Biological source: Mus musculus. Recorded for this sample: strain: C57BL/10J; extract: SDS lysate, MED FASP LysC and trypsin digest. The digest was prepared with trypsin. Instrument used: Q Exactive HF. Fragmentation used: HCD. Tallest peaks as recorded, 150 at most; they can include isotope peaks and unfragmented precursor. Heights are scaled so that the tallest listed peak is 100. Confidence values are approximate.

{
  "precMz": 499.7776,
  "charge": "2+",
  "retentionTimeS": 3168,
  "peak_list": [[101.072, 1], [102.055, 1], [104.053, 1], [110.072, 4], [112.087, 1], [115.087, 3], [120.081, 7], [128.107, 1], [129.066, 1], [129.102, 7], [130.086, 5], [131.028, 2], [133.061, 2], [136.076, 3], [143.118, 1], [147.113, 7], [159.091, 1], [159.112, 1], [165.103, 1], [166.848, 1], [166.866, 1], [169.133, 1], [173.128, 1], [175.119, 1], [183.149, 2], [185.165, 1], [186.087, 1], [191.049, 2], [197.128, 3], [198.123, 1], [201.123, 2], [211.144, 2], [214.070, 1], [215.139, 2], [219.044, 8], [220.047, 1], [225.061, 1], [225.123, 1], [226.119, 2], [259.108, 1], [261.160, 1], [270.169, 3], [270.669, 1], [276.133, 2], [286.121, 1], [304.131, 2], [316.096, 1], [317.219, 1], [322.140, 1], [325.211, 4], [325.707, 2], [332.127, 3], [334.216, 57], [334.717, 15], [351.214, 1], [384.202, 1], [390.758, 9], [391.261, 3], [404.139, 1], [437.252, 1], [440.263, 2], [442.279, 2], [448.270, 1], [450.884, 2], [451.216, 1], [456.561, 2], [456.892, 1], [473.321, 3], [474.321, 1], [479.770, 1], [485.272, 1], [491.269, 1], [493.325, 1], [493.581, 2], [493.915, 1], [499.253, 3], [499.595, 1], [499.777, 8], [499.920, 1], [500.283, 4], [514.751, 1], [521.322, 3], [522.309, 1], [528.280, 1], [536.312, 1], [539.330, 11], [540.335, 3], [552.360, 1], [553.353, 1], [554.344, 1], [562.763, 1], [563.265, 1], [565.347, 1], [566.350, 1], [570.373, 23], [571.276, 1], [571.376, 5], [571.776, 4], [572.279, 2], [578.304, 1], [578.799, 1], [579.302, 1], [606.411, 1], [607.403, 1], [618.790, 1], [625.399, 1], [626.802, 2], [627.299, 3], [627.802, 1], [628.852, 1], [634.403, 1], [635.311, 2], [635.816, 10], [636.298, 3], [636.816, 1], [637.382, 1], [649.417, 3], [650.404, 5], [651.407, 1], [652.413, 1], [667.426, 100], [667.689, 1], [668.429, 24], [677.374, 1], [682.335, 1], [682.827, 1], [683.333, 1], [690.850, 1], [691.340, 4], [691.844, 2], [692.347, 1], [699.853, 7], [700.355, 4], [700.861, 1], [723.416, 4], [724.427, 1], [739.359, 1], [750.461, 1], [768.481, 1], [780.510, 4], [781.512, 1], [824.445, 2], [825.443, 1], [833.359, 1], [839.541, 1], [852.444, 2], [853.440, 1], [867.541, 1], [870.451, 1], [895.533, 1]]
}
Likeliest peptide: CDIPPRGLK, very high, 99%
Mods: none
Chemical formula: C43H75N13O12S
Monoisotopic mass: 997.5379 Da
Share of listed intensity explained: 64%
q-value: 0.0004
Measured neutral mass: 997.541 Da
Peptide ends: one end was not made by the enzyme
Order not shown by the fragments: none
Matched peaks:
112.087 immonium R-17
129.102 y1-18
130.086 y1-17
147.113 y1
183.149 int. IP-28
191.049 a2
211.144 int. IP
219.044 b2
220.047 b2 M+1
304.131 a3
317.219 y3
325.707 y6-17(2+)
332.127 b3
334.216 y6(2+)
334.717 y6(2+) M+1
351.214 int. PPR
390.758 y7(2+)
391.261 y7(2+) M+1
448.270 y8(2+)
473.321 y4
474.321 y4 M+1
491.269 parent-17(2+)
499.777 parent(2+)
500.283 parent(2+) M+1
521.322 int. PPRGL
570.373 y5
571.376 y5 M+1
650.404 y6-17
651.407 y6-17 M+1
667.426 y6
668.429 y6 M+1
682.335 b6
683.333 b6 M+1
739.359 b7
780.510 y7
781.512 y7 M+1
824.445 a8
825.443 a8 M+1
852.444 b8
895.533 y8